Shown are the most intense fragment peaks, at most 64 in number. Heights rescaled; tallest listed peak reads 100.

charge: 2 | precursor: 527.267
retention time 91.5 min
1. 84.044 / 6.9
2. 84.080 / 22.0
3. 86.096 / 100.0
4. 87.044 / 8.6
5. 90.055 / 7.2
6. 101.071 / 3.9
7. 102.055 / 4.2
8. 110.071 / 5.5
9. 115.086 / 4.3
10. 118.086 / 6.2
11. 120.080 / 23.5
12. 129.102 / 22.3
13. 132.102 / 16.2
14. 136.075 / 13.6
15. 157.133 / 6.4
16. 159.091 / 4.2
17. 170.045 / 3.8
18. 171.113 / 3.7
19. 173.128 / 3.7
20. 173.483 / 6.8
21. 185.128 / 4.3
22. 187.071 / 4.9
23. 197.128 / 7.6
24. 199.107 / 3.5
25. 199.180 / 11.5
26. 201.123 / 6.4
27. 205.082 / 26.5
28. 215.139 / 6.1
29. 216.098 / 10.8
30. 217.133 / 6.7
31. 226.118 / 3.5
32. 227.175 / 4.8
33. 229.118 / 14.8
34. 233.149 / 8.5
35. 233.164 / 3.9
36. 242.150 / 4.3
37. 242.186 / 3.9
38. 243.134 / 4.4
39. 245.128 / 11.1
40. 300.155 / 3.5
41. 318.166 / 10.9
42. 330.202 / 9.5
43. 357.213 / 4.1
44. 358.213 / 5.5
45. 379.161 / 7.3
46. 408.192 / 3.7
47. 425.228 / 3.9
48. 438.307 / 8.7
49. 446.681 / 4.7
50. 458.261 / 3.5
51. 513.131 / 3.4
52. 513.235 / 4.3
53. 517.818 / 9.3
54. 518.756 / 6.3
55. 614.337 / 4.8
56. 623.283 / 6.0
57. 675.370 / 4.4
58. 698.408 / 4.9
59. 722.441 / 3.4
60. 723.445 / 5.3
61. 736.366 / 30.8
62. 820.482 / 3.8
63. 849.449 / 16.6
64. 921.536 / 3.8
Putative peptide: SQYPFIIDA
Probability: 99%
Modifications: none; Molecular formula: C50H72N10O15; Matched intensity: 59%; Protein: Testis-expressed protein 10 (TEX10, Q9NXF1); Measured neutral mass: 1052.519 Da; Residues whose order the peaks leave open: S1-Q2, P4-F5
Fragment assignments:
86.096 → imm(L/I)
736.366 → b6+
205.082 → y2+
120.080 → imm(F)
849.449 → b7+
229.118 → int(ID)
136.075 → imm(Y)
199.180 → int(II-CO)
245.128 → int(PF)
318.166 → y3+
216.098 → b2+
379.161 → b3+
90.055 → y1+
84.044 → imm(Q-NH3)
217.133 → int(PF-CO)
201.123 → int(ID-CO)
518.756 → parent-NH3++
623.283 → b5+
358.213 → int(PFI)
187.071 → y2-H2O+
227.175 → int(II)
675.370 → y6+
101.071 → imm(Q)
408.192 → int(YPF)
300.155 → y3-H2O+

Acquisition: The biological material was derived from Homo sapiens. The analysis was done without digesting the sample with a protease. MS instrument: Orbitrap Fusion | fragmentation: HCD.